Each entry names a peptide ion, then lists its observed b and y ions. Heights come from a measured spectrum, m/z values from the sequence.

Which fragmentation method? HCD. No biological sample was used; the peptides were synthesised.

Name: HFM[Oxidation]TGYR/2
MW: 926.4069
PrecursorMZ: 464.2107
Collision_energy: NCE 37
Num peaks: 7
175.1190 80 y1
285.1346 100 b2
338.1823 2 y2
395.2037 34 y3
496.2514 51 y4
643.2868 34 y5
790.3552 27 y6

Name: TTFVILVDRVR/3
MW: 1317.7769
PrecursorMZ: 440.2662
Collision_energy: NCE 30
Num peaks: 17
175.1190 5 y1
203.1026 12 b2
215.6479 8 y3++
274.1874 1 y2
322.6956 1 y5++
350.1711 1 b3
379.2376 9 y6++
430.2885 9 y3
435.7796 31 y7++
485.3138 41 y8++
523.3057 2 b9++
545.3154 1 y4
558.8480 100 y9++
609.3719 18 y10++
644.3839 3 y5
757.4679 3 y6
870.5519 3 y7

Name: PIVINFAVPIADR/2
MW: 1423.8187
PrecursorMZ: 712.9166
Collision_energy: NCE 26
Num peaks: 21
175.1190 10 y1
211.1441 83 b2
290.1459 3 y2
310.2125 100 b3
361.1830 5 y3
423.2966 33 b4
474.2671 3 y4
501.7720 2 y9++
537.3395 16 b5
571.3198 78 y5
607.8482 3 y11++
670.3882 30 y6
684.4079 17 b6
741.4254 61 y7
755.4450 12 b7
854.5134 14 b8
888.4938 38 y8
1002.5367 79 y9
1115.6207 55 y10
1214.6892 41 y11
1327.7732 3 y12